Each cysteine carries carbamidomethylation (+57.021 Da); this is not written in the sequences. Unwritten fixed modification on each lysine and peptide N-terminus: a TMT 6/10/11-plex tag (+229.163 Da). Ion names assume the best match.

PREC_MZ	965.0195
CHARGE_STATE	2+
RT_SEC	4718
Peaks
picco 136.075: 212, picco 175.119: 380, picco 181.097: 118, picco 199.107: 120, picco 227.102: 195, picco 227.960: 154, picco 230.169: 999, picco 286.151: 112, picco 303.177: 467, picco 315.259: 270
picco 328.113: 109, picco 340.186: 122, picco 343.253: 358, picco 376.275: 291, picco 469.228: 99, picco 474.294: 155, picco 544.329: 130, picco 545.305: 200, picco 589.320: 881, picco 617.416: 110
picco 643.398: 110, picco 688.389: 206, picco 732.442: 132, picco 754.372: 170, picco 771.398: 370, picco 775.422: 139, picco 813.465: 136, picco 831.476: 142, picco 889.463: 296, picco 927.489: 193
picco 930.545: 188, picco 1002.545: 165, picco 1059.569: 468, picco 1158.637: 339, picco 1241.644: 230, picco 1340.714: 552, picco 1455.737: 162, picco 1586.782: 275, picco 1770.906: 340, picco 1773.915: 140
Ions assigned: 175.119 = y_1 +R | 303.177 = y_2 +Q | 545.305 = y_4 +IE | 771.398 = y_6 +PE | 927.489 = y_8 +GV | 1241.644 = y_11 +SNL | 1340.714 = y_12 +V | 1455.737 = y_13 +D | 1586.782 = y_14 +M | 343.253 = b_1 +L | 474.294 = b_2 +M | 589.320 = b_3 +D | 688.389 = b_4 +V | 775.422 = b_5 +S | 889.463 = b_6 +N | 1002.545 = b_7 +L | 1059.569 = b_8 +G | 1158.637 = b_9 +V | 286.151 = y_2-NH3 | 754.372 = y_6-NH3 | 315.259 = a_1 | 199.107 = int PE-CO | 227.102 = int PE | 340.186 = int PEI | 469.228 = int PEIE | 230.169 = intact tag
Candidates, best first: {"LMDVSNLGVPEIEQR": "99%"}
Calculated mass: 1928.0240 Da; Mass error: +0.2 ppm; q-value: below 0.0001

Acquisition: The sample was taken from Drosophila melanogaster. Sample details: material: embryos; time: 18-24 h after egg laying; extract: anti-HA immunoprecipitation; mixed conditions: BRWD3-HA IP and Oregon-R control IP, 3 replicates each. Digestion of the proteins employed trypsin. Data were collected with HCD fragmentation on Orbitrap Fusion.